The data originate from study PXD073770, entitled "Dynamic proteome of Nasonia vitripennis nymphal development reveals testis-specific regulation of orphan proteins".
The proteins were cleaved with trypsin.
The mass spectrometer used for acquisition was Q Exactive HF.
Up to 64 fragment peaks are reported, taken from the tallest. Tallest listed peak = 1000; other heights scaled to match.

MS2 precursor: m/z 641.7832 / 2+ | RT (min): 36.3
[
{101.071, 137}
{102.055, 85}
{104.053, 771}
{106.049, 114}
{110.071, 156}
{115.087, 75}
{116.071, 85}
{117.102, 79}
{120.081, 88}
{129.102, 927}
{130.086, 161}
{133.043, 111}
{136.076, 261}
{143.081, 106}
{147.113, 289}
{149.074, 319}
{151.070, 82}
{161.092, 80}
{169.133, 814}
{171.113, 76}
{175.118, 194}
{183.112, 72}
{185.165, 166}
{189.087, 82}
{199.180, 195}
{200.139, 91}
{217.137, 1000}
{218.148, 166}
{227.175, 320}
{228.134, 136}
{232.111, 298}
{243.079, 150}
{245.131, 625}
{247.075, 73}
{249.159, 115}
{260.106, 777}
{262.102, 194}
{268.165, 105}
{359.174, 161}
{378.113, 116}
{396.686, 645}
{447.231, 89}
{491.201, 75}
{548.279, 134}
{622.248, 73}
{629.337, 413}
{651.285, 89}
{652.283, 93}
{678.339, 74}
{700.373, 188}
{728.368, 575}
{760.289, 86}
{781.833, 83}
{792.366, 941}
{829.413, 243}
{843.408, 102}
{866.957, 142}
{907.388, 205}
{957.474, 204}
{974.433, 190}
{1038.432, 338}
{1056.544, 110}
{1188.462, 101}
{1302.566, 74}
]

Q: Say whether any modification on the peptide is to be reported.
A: Modified: yes (oxidation on M6).

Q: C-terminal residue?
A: Arginine, symbol R.

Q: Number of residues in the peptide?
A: Peptide length = 11 residues.

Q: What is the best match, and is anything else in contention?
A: LMMDPM[+15.9949]TGTNR
Reliability: firm

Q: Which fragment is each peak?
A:
175.118 y1
447.231 y4
548.279 y5
792.366 y7
396.686 y7^2
907.388 y8
1038.432 y9
245.131 b2
491.201 b4
728.368 y7-CH4SO
974.433 y9-CH4SO
217.137 a2
378.113 internal MMD
104.053 Imm-M

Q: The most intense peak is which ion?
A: The peak at m/z 217.137 belongs to a2, i.e. the first 2 residues (LM), charge 1+, minus CO.

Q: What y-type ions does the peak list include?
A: y1, y4, y5, y7, y8 and y9.

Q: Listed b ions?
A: b2 and b4.